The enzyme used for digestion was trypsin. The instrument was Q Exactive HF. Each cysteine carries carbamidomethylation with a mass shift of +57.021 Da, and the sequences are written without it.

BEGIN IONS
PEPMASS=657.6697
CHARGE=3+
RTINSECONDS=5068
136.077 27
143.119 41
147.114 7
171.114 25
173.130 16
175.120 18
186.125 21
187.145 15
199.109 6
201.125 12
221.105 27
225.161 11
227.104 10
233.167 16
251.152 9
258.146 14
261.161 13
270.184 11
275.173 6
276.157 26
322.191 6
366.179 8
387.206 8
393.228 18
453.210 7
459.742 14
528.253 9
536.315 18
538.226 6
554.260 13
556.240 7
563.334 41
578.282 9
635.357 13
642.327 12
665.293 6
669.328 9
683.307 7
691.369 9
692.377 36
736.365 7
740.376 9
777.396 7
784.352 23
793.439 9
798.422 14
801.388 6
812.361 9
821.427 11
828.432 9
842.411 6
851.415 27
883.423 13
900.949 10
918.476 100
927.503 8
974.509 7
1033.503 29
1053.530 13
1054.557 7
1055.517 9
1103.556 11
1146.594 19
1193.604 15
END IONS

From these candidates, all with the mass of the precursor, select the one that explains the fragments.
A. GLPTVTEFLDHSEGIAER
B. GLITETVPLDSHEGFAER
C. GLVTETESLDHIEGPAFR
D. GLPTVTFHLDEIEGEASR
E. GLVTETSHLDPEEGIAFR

Best fit: E

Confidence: very high, 99%
Peak assignments:
| m/z | ion |
|---|---|
| 143.119 | a2 |
| 171.114 | b2 |
| 173.130 | int VT-CO |
| 175.120 | y1 |
| 199.109 | int PE-CO |
| 201.125 | int VT |
| 227.104 | int PE |
| 251.152 | int HL |
| 270.184 | b3 |
| 322.191 | y2 |
| 366.179 | int HLD |
| 393.228 | y3 |
| 453.210 | int SHLD |
| 459.742 | y8^2 |
| 563.334 | y5 |
| 642.327 | y11^2 |
| 692.377 | y6 |
| 736.365 | y13^2 |
| 821.427 | y7 |
| 842.411 | y15-H2O^2 |
| 851.415 | y15^2 |
| 900.949 | y16^2 |
| 918.476 | y8 |
| 1033.503 | y9 |
| 1053.530 | b10 |
| 1146.594 | y10 |